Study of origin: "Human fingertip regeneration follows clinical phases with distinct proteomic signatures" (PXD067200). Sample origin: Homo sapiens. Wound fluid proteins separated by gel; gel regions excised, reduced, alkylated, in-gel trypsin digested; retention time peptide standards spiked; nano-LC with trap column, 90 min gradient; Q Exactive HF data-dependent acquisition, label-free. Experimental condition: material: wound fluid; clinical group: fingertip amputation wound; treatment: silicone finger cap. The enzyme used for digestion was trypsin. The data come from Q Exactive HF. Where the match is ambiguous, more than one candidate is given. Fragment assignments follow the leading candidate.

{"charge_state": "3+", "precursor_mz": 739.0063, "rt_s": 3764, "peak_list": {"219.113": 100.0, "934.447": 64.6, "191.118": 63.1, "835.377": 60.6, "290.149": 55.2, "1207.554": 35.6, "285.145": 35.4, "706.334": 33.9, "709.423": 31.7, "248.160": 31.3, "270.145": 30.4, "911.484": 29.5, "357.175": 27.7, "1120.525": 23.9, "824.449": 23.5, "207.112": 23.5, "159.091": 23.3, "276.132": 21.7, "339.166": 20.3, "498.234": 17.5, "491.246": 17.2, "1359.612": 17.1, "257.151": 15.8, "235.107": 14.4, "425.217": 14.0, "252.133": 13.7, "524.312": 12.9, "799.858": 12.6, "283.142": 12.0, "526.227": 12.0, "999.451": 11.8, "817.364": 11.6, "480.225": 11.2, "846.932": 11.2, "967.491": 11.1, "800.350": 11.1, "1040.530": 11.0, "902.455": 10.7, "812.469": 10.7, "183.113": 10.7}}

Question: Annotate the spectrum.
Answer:
a2: 191.118
b2: 219.113
y2: 248.160
b3: 290.149
y4: 524.312
y6: 709.423
y14-NH3 2+: 799.858
y7: 824.449
y8: 911.484
y9: 1040.530
y12: 1359.612

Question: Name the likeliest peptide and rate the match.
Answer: FAAYFQQGDM(+15.99)ESN(+0.98)GKYITK, firm

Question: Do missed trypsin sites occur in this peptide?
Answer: Yes: after K15 (1 in all).

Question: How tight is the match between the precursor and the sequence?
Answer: m/z (calc) = 739.0053; error = +1.4 ppm.

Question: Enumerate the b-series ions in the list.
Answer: b2 and b3.

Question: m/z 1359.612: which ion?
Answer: The ion at m/z 1359.612 is y12, corresponding to the last 12 residues (GDMESNGKYITK), charge 1+.